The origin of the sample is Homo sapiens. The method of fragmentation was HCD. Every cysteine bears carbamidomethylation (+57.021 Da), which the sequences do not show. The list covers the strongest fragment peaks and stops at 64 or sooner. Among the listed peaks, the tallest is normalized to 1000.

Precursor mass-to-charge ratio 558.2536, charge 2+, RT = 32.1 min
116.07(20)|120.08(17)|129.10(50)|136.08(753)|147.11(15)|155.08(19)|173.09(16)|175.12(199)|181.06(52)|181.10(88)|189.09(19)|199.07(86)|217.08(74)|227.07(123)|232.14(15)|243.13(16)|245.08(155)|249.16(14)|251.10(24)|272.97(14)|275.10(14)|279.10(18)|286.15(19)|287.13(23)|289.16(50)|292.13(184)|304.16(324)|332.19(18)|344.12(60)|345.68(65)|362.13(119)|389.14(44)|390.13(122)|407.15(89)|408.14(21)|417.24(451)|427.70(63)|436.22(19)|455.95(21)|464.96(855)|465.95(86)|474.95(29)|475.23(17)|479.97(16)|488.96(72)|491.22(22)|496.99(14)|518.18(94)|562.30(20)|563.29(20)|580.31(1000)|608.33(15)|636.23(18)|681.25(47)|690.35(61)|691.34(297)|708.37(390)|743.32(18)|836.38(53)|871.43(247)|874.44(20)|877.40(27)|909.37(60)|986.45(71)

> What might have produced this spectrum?
EDYQYIER
Est. probability: 99%

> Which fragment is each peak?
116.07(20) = ?|120.08(17) = ?|129.10(50) = ?|136.08(753) = Y immonium|147.11(15) = ?|155.08(19) = ?|173.09(16) = ?|175.12(199) = y1|181.06(52) = ?|181.10(88) = ?|189.09(19) = ?|199.07(86) = ?|217.08(74) = a2|227.07(123) = b2-H2O|232.14(15) = ?|243.13(16) = internal IE|245.08(155) = b2|249.16(14) = ?|251.10(24) = internal DY-CO|272.97(14) = ?|275.10(14) = ?|279.10(18) = internal DY|286.15(19) = y2-H2O|287.13(23) = y2-NH3|289.16(50) = ?|292.13(184) = internal YQ|304.16(324) = y2|332.19(18) = ?|344.12(60) = ?|345.68(65) = y5-H2O 2+|362.13(119) = ?|389.14(44) = ?|390.13(122) = b3-H2O|407.15(89) = internal DYQ|408.14(21) = b3|417.24(451) = y3|427.70(63) = y6-NH3 2+|436.22(19) = y6 2+|455.95(21) = ?|464.96(855) = ?|465.95(86) = ?|474.95(29) = ?|475.23(17) = ?|479.97(16) = ?|488.96(72) = ?|491.22(22) = ?|496.99(14) = ?|518.18(94) = b4-H2O|562.30(20) = y4-H2O|563.29(20) = ?|580.31(1000) = y4|608.33(15) = ?|636.23(18) = ?|681.25(47) = b5-H2O|690.35(61) = y5-H2O|691.34(297) = y5-NH3|708.37(390) = y5|743.32(18) = ?|836.38(53) = ?|871.43(247) = y6|874.44(20) = ?|877.40(27) = ?|909.37(60) = ?|986.45(71) = y7

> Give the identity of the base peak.
That peak, m/z 580.31, is y4: the last 4 residues (YIER), charge 1+.

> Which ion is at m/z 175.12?
m/z 175.12 represents y1, namely the last residue (R), charge 1+.

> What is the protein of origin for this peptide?
Nexilin (NEXN, Q0ZGT2), residues 626 to 633.

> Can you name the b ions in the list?
b2 and b3.